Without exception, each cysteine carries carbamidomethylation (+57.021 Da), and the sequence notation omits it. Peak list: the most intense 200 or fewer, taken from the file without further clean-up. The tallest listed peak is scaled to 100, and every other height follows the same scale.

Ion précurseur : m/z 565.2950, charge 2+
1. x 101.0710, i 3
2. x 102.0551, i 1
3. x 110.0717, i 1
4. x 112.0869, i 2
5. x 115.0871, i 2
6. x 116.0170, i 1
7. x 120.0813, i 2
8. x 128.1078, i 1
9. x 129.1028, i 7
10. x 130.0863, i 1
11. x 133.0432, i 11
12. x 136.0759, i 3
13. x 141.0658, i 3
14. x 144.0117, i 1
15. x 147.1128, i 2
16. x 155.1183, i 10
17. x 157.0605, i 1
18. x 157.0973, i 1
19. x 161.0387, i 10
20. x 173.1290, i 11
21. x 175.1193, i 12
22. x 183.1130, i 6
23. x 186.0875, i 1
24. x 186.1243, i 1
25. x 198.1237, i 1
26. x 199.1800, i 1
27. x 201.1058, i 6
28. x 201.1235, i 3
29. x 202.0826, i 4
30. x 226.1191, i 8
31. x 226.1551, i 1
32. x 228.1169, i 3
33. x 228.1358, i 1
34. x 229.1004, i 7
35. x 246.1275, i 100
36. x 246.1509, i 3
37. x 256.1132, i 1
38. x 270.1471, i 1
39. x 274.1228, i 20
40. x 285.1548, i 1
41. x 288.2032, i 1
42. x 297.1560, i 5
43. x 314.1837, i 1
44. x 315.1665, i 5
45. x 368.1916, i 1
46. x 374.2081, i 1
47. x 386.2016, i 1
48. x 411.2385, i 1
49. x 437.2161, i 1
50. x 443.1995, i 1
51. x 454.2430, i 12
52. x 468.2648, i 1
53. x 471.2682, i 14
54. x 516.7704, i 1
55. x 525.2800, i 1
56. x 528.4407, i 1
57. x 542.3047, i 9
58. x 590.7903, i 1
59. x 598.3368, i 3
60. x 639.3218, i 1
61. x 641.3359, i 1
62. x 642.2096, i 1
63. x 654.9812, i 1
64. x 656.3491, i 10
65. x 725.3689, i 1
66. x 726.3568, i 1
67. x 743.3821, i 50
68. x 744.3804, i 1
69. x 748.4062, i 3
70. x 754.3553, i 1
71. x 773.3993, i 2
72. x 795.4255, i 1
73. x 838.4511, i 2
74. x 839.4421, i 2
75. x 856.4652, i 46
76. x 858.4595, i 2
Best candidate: CIISNAPQAR 0.99
Modified residues: only the fixed ones
Backbone bonds with an ion: 6 of 9
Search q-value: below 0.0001
Stretches of unproven order: C1-I2, P7-A9
Fragment annotation: 246.1275: a2, 743.3821: y7, 856.4652: y8, 274.1228: b2, 471.2682: y4, 454.2430: y4-17, 175.1193: y1, 173.1290: int. IS-28, 133.0432: a1, 656.3491: y6, 542.3047: y5, 226.1191: int. PQ, 183.1130: int. IS-18, 315.1665: int. ISN, 297.1560: int. APQ, 202.0826: int. SN, 101.0710: immonium Q, 201.1235: int. IS, 112.0869: immonium R-17, 838.4511: y8-18, 839.4421: y8-17, 726.3568: y7-17, 725.3689: y7-18, 639.3218: y6-17, 198.1237: int. PQ-28, 525.2800: y5-17, 256.1132: b2-18, 186.0875: int. NA, 386.2016: int. ISNA, 368.1916: int. APQA, 744.3804: y7 M+1

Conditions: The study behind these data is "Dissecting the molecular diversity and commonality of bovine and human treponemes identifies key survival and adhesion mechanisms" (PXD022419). The sample: material: cell pellet. The enzyme used for digestion was trypsin. MS instrument: Q Exactive.